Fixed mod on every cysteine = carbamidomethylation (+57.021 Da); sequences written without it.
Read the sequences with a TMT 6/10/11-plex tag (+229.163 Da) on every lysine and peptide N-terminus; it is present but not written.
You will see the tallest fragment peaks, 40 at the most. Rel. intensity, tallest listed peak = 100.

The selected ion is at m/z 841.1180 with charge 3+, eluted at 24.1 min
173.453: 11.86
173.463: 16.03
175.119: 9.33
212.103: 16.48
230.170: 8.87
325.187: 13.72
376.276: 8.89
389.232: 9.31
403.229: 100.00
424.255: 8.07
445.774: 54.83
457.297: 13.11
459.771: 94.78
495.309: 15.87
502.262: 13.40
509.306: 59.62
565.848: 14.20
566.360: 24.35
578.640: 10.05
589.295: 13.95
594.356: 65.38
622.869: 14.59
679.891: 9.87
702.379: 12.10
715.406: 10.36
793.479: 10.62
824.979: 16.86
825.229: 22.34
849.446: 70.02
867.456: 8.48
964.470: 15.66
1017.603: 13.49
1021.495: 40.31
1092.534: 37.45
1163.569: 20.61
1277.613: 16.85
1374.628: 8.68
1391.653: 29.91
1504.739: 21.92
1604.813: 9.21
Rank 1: VAGHPNIVINNAAGN[Deamidated]FISPTER (0.99)
Modifications: deamidation on N15 | Molecular formula: C108[13C]4H178N31[15N]O34 | Calculated monoisotopic mass: 2520.3288 Da | Intensity explained: 80% | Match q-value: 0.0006 | Source protein: 2,4-dienoyl-CoA reductase [(3E)-enoyl-CoA-producing], mitochondrial (DECR1, Q16698) | Protein positions: 134-155 | Neutral mass: 2520.332 Da | Order not fixed by the main ion series: V1-G3, P5-N6, P19-E21
Ion assignments:
175.119: y1
212.103: internal-PN
230.170: intact tag
325.187: internal-PNI
403.229: b6(2+)
424.255: internal-PNIV
457.297: b3
459.771: b7(2+)
502.262: y4
509.306: b8(2+)
565.848: b9(2+)
566.360: a4
589.295: y5
594.356: b4
622.869: b10(2+)
679.891: b11(2+)
702.379: y6
715.406: b12(2+)
849.446: y7
964.470: y8
1017.603: b8
1021.495: y9
1092.534: y10
1163.569: y11
1277.613: y12
1374.628: y13-17
1391.653: y13
1504.739: y14

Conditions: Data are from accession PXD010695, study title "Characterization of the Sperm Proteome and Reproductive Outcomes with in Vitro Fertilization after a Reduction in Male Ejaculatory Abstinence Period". Sample source (organism): Homo sapiens. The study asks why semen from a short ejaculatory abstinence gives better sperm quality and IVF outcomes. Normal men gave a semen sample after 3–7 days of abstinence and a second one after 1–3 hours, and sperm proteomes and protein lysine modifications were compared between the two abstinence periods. Proteins were cut into peptides with trypsin. The measurements used Orbitrap Fusion as the mass spectrometer and HCD for fragmentation.